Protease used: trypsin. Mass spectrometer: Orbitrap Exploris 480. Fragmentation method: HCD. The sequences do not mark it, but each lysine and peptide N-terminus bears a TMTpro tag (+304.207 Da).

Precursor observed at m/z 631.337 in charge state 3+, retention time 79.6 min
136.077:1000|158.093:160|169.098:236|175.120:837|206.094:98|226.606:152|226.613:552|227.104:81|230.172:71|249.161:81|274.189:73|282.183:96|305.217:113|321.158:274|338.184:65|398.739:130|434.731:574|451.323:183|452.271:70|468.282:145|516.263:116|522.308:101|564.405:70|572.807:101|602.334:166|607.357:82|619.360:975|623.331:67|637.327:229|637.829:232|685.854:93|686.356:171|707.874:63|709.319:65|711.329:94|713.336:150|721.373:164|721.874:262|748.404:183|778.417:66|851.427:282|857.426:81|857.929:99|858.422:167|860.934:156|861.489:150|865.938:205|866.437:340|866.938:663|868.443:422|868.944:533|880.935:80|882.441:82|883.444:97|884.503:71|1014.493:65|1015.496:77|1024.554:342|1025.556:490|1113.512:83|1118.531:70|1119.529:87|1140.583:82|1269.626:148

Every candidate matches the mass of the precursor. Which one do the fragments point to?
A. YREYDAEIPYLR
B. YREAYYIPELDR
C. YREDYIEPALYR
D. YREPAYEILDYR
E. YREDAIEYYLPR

Answer C: YREDYIEPALYR.

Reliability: 99%
Interpreted peaks: 136.077 is immonium Y, 158.093 is y_1-NH3, 169.098 is internal PA, 175.120 is y_1, 227.104 is internal EP, 282.183 is internal PAL, 305.217 is tag ion, 321.158 is y_2-NH3, 338.184 is y_2, 434.731 is b_4++, 468.282 is b_1, 516.263 is b_5++, 522.308 is y_4, 572.807 is b_6++, 602.334 is y_5-NH3, 607.357 is b_2-NH3, 619.360 is y_5, 637.327 is b_7++, 637.829 is b_7++ isotope, 685.854 is b_8++, 721.373 is b_9++, 721.874 is b_9++ isotope, 748.404 is y_6, 851.427 is b_4-NH3, 861.489 is y_7, 1014.493 is b_5-NH3, 1015.496 is b_5-NH3 isotope, 1024.554 is y_8